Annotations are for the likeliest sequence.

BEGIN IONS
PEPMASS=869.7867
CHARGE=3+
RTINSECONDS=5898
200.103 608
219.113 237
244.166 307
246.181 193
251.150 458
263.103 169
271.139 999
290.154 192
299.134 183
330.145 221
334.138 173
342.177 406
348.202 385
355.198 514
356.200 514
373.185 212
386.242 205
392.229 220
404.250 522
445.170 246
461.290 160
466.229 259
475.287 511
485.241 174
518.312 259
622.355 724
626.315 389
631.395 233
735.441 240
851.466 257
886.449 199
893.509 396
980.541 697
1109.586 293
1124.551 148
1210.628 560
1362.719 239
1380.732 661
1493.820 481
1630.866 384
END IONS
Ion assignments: 246.181 -> y2, 404.250 -> y4, 475.287 -> y5, 622.355 -> y6, 735.441 -> y7, 893.509 -> y9, 980.541 -> y10, 1109.586 -> y11, 1210.628 -> y12, 1380.732 -> y14, 1493.820 -> y15, 1630.866 -> y16, 271.139 -> b3, 342.177 -> b4, 386.242 -> y4-H2O, 1362.719 -> y14-H2O, 200.103 -> internal AQ, 219.113 -> internal AF, 251.150 -> internal LH, 263.103 -> internal FD, 334.138 -> internal AFD, 348.202 -> internal PLH, 461.290 -> internal PLHL, 518.312 -> internal PLHLG, 631.395 -> internal PLHLGI
ID: AAQAFDYPLHLGITESGTLFAGTVK
Probability: 0.99
PTMs: none; Chemical formula: C120H183N29O36; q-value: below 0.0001; Protein match: 4-hydroxy-3-methylbut-2-en-1-yl diphosphate synthase (flavodoxin) (ispG, A0A0B6ALZ7); Measured neutral mass: 2606.338 Da

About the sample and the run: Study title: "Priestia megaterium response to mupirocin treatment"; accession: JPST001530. Sample organism: Priestia megaterium NBRC 15308 = ATCC 14581. The sample: strain: NBRC 15308 (ATCC 14581). The peptides result from digestion with trypsin. Spectrometer: Q Exactive.